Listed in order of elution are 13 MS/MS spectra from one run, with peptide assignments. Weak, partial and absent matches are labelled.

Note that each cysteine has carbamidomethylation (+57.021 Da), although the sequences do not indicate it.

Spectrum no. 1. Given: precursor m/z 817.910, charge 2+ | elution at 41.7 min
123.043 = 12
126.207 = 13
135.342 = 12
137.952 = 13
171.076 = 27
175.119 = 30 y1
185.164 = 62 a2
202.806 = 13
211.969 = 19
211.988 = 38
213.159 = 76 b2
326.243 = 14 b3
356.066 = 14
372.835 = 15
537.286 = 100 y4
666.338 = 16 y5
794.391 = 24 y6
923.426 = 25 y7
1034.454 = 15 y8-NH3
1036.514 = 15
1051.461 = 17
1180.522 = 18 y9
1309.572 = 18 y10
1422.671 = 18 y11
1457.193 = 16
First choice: VLLEQ(deam)QEQEPQHR, more likely than not, 80%; or VLLEQQ(deam)EQEPQHR, less likely, 15%

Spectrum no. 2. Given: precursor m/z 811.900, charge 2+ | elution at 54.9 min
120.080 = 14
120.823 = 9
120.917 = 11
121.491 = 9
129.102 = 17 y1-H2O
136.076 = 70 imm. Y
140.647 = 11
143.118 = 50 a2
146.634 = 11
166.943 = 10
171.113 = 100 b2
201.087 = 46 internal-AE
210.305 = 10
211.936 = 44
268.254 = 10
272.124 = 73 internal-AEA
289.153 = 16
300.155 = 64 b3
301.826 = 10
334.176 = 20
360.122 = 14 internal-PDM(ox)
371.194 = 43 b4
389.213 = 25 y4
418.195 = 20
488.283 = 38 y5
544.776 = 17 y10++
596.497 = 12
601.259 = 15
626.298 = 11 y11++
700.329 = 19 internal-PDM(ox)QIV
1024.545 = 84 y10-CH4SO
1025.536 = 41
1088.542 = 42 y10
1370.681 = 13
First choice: VAEAYPDM(ox)QIVGNAK selected as M+1, highly likely, 85%

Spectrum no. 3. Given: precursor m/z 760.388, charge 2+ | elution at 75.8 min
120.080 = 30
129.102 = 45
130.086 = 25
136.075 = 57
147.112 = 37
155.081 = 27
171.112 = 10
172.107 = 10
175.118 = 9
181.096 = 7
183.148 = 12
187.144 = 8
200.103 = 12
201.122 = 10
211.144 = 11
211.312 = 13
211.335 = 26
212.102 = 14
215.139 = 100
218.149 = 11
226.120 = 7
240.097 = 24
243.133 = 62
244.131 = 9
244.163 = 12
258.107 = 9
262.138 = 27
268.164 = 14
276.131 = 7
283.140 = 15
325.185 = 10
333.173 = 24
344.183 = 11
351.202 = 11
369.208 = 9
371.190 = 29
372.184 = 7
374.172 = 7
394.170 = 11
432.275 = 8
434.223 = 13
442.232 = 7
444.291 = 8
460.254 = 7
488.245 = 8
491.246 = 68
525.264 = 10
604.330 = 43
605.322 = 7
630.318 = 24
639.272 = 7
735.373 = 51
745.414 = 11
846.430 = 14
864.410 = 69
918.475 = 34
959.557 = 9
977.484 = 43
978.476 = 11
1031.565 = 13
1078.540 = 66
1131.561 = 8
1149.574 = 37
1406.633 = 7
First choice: no peptide assigned

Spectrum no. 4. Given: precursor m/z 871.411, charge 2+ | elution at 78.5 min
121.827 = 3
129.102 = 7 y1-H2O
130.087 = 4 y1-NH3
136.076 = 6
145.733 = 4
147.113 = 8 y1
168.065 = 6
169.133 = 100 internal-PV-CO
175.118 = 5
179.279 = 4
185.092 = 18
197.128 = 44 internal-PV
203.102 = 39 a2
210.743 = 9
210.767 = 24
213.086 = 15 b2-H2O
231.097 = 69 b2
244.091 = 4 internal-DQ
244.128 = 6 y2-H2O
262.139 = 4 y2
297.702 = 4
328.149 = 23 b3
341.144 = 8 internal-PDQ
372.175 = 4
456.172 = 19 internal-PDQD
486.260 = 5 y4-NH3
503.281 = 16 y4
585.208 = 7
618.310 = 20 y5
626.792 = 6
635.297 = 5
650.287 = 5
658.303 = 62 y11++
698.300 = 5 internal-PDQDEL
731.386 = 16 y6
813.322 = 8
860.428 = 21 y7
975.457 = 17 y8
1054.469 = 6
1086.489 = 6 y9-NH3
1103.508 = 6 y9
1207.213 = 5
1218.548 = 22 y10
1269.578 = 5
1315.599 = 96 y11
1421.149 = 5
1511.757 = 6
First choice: TEPVPDQDELDQLS(fo)K, highly likely, 90%

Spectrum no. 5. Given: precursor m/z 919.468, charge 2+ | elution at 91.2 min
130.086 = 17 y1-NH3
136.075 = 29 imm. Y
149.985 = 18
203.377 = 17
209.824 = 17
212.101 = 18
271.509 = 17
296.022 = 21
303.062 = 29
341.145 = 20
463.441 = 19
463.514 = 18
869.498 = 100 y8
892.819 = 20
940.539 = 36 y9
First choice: SYTPEYRATAHKVADK selected as M+1, about even, 45%

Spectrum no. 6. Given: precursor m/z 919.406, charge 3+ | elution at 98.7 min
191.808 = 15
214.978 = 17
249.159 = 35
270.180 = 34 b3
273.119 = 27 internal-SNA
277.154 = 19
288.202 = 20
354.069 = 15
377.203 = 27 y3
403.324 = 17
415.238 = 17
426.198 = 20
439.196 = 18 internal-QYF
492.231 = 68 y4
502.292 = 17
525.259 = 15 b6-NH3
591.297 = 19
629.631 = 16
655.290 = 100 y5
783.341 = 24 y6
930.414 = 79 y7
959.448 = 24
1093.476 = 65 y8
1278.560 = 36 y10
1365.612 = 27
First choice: GLVSNADGEDFVDASGQYFQYDTEK selected as M+1, highly likely, 90%

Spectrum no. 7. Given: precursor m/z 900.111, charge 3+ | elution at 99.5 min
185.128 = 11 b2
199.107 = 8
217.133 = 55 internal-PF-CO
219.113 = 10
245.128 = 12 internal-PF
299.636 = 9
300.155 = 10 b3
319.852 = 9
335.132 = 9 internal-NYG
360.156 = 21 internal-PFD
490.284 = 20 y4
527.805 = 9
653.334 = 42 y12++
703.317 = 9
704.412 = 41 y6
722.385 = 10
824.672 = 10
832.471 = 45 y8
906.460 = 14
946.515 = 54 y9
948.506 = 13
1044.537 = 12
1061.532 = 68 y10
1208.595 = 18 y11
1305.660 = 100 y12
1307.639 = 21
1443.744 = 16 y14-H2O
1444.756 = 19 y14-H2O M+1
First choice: LADSTVDEKNYGVPFDNGATIMAIR selected as M+1, highly likely, 90%

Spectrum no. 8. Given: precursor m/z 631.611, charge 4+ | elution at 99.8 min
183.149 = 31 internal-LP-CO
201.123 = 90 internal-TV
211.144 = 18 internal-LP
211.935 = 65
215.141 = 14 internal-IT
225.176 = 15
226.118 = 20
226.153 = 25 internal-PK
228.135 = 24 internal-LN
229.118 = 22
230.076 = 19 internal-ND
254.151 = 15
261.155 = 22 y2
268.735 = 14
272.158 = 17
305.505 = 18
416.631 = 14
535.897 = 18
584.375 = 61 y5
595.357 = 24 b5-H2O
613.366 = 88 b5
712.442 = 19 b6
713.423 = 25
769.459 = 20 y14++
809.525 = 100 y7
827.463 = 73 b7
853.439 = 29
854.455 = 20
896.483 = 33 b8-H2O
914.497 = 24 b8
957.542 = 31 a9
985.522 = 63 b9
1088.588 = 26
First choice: LREITVDSALNDATTLPKPILNK selected as M+1, highly likely, 90%

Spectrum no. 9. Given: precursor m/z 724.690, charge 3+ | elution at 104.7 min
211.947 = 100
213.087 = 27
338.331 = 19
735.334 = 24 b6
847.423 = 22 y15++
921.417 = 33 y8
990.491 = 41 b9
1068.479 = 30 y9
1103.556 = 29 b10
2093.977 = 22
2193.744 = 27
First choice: KEGYEQIAAIFTETADQEK selected as M+1, highly likely, 90%

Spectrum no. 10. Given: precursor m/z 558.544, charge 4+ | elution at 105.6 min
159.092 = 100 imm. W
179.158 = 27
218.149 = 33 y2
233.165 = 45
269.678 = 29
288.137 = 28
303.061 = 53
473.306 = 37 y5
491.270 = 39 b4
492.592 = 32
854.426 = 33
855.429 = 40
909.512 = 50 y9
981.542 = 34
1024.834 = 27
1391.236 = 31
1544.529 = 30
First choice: FSKQEETLTWAAEHVVGVAK selected as M+1, about even, 60%

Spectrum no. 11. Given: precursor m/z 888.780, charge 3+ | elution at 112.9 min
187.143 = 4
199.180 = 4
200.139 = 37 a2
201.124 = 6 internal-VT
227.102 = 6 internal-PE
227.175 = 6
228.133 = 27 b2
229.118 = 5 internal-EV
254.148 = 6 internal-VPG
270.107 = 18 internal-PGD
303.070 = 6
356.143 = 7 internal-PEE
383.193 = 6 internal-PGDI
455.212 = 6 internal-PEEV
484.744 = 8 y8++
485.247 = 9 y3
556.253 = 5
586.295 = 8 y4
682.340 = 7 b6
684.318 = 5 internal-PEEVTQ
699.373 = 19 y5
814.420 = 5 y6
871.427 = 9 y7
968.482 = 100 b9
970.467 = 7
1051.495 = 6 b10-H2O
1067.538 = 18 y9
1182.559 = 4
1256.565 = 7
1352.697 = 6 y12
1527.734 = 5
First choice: NLPEEVTQGTLEGDIVPGDITFYR selected as M+1, highly likely, 90%

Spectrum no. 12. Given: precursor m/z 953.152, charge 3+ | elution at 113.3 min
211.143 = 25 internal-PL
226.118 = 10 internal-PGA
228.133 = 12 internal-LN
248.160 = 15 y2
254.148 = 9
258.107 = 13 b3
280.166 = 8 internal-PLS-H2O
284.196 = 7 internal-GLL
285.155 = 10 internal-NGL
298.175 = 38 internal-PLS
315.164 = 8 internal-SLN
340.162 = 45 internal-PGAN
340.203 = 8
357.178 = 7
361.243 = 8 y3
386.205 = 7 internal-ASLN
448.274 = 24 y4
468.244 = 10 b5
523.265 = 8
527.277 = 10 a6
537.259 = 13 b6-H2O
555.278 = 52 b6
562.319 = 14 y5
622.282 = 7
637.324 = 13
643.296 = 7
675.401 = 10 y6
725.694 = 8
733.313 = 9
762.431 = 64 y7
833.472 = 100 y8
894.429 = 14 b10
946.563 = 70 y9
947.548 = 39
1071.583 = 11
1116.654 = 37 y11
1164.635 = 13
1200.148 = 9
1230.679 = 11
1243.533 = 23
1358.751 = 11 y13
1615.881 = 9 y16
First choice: AGEPLSPGANPSYGAEQNGLLASLNSLTK selected as M+1, almost certain, 99%

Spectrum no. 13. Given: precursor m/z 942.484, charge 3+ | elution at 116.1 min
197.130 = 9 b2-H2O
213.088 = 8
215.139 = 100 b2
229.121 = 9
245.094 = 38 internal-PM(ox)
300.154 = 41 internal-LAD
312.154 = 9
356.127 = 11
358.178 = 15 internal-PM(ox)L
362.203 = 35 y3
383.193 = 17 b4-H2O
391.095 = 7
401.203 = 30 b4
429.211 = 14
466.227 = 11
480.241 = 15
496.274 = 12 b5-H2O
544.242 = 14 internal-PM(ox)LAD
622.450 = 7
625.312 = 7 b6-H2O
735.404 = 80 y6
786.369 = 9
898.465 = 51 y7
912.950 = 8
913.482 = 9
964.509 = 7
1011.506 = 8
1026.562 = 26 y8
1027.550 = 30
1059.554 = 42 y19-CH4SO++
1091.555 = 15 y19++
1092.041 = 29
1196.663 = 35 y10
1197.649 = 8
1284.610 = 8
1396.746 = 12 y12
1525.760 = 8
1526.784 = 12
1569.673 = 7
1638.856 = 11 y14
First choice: TLADLEPM(ox)LADLEAEGLKYPYLSQK selected as M+1, highly likely, 85%; or TLADLEP(ox)MLADLEAEGLKYPYLSQK selected as M+1, less likely, 5%

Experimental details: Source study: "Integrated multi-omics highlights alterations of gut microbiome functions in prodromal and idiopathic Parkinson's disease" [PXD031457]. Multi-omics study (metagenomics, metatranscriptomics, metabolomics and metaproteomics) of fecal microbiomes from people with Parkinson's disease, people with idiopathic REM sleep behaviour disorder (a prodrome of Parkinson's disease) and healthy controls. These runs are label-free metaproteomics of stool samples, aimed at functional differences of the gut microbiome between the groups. Sample conditions: organism: human gut metagenome; material: feces. Cleavage enzyme: trypsin. Recorded on Q Exactive HF.